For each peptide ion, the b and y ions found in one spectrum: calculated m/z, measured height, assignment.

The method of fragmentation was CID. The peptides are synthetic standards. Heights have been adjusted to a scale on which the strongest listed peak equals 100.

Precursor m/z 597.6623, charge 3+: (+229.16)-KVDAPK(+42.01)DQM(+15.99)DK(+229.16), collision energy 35
376.276  3 = y1 / 383.702  2 = y4²⁺ / 441.215  6 = y5²⁺ / 455.782  5 = b6²⁺ / 457.334  1 = b2 / 491.303  5 = y2
513.295  2 = b7²⁺ / 572.361  3 = b3 / 574.795  34 = y7²⁺ / 577.324  100 = b8²⁺ / 610.313  4 = y8²⁺ / 638.338  4 = y3
643.398  17 = b4 / 650.842  6 = b9²⁺ / 708.356  3 = b10²⁺ / 766.397  2 = y4 / 881.424  5 = y5 / 910.556  3 = b6
1025.583  1 = b7

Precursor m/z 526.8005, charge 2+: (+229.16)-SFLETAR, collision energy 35
175.119  24 = y1 / 246.156  4 = y2 / 317.202  11 = b1 / 347.204  60 = y3 / 464.271  19 = b2 / 476.246  6 = y4
577.355  35 = b3 / 589.330  10 = y5 / 706.397  100 = b4 / 736.399  20 = y6 / 807.445  34 = b5 / 878.482  30 = b6

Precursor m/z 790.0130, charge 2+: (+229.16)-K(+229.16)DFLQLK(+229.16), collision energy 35
376.276  28 = y1 / 481.807  3 = b4²⁺ / 489.360  24 = y2 / 545.837  18 = b5²⁺ / 587.428  25 = b1 / 602.379  6 = b6²⁺
617.418  20 = y3 / 702.455  100 = b2 / 730.502  13 = y4 / 849.523  14 = b3 / 877.571  82 = y5 / 962.608  19 = b4
992.598  28 = y6 / 1090.666  35 = b5 / 1203.750  26 = b6

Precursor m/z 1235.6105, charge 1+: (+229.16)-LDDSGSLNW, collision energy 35
458.281  28 = b2 / 573.308  67 = b3 / 660.340  11 = b4 / 717.362  12 = b5 / 804.394  31 = b6 / 917.478  41 = b7
1031.521  100 = b8

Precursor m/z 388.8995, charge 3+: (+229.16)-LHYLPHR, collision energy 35
156.593  2 = y2²⁺ / 175.119  12 = y1 / 205.119  10 = y3²⁺ / 240.660  10 = b2²⁺ / 261.661  2 = y4²⁺ / 312.178  6 = y2
322.192  81 = b3²⁺ / 343.254  11 = b1 / 378.734  71 = b4²⁺ / 409.231  100 = y3 / 411.722  5 = y6²⁺ / 427.260  1 = b5²⁺
480.313  31 = b2 / 495.790  6 = b6²⁺ / 522.315  12 = y4 / 643.377  17 = b3 / 685.378  5 = y5 / 756.461  5 = b4

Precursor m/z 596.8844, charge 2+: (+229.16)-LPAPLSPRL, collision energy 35
343.254  42 = b1 / 385.256  2 = y3 / 472.288  2 = y4 / 511.344  6 = b3 / 531.337  15 = b8²⁺ / 682.425  5 = y6
721.481  4 = b5 / 753.462  1 = y7 / 808.513  11 = b6 / 850.515  100 = y8